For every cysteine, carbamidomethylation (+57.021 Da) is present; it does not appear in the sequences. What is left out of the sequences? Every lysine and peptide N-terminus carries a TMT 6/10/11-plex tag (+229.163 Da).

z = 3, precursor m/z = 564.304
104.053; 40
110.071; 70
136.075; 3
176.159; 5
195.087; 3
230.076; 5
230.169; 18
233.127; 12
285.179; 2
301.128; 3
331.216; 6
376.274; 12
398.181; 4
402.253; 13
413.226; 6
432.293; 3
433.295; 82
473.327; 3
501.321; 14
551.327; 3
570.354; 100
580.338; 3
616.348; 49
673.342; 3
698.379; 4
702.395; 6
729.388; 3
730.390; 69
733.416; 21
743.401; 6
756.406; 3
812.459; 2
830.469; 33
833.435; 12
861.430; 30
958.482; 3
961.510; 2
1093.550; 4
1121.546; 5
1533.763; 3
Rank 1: TAVDNMPYHGK (99%)
Modifications: only the fixed ones; Formula: C69[13C]8H121N17[15N]2O21S; Monoisotopic mass: 1689.8914 Da; Matched intensity: 91%; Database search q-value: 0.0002; Protein: VWFA domain-containing protein (NEMVEDRAFT_v1g133516, A7SV23); Protein positions: 72-82; Organism: Nematostella vectensis; Order taken from the database: none
Ion assignments:
570.35	y3
433.30	y2
110.07	Imm-H
730.39	b5
616.35	b4
104.05	Imm-M
830.47	y5
861.43	b6
733.42	y4
230.17	whole tag
501.32	b3
402.25	b2
833.44	a6
376.27	y1
331.22	b1
702.40	a5
1121.55	b8
230.08	int. DN
398.18	int. PYH
1093.55	a8
301.13	int. YH
195.09	int. HG
473.33	a3
958.48	b7
136.08	Imm-Y
961.51	y6

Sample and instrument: Taxonomy: Nematostella vectensis. Sample conditions: material: decellularized mesoglea (extracellular matrix). Enzyme: trypsin. The mass spectrometer used for acquisition was Q Exactive.